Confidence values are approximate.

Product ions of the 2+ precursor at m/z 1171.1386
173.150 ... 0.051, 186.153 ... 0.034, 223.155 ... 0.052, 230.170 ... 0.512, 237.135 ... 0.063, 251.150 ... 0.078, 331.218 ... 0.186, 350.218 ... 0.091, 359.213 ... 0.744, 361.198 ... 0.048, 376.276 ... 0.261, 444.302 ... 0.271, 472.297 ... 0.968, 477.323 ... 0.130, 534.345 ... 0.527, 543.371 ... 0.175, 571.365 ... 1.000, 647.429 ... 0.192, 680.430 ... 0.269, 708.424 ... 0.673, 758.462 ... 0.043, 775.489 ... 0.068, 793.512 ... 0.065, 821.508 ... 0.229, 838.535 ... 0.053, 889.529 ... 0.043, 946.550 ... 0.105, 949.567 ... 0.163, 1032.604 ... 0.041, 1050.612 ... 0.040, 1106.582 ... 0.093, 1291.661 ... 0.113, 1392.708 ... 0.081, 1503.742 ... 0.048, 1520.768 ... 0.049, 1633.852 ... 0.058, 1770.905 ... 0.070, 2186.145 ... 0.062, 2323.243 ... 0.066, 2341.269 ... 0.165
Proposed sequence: (tmt)-EIVHIQTGQC(cam)GNQIGTK(tmt)
Estimated confidence: 50%
Runners-up: (tmt)-EIVHLQTGQC(cam)GNQIGTK(tmt), probability 50%
These differ only by I and L, which have the same mass.
Observed mass: 2340.263 Da
Fragment annotation, taking the likeliest candidate:
m/z 223.16: internal HI-CO
m/z 230.17: intact tag
m/z 237.14: internal VH
m/z 251.15: internal HI
m/z 331.22: a(1)
m/z 350.22: internal IVH
m/z 359.21: b(1)
m/z 376.28: y(1)
m/z 444.30: a(2)
m/z 472.30: b(2)
m/z 477.32: y(2)
m/z 534.35: y(3)
m/z 543.37: a(3)
m/z 571.37: b(3)
m/z 647.43: y(4)
m/z 680.43: a(4)
m/z 708.42: b(4)
m/z 758.46: y(5)-NH3
m/z 775.49: y(5)
m/z 793.51: a(5)
m/z 821.51: b(5)
m/z 889.53: y(6)
m/z 946.55: y(7)
m/z 949.57: b(6)
m/z 1032.60: b(7)-H2O
m/z 1050.61: b(7)
m/z 1106.58: y(8)
m/z 1291.66: y(10)
m/z 1392.71: y(11)
m/z 1503.74: y(12)-NH3
m/z 1520.77: y(12)
m/z 1633.85: y(13)
m/z 1770.91: y(14)
m/z 2341.27: p

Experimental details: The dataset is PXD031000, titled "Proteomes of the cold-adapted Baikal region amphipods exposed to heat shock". Sample conditions: organism: Eulimnogammarus verrucosus; material: whole body; mixed conditions: heat shock (24.6 °C, 24 h), control 6 °C before and after exposition, pooled reference. The digest was prepared with trypsin. Data acquired on Q Exactive. Processing: isotope clusters collapsed and converted to charge 1; other peaks left as measured.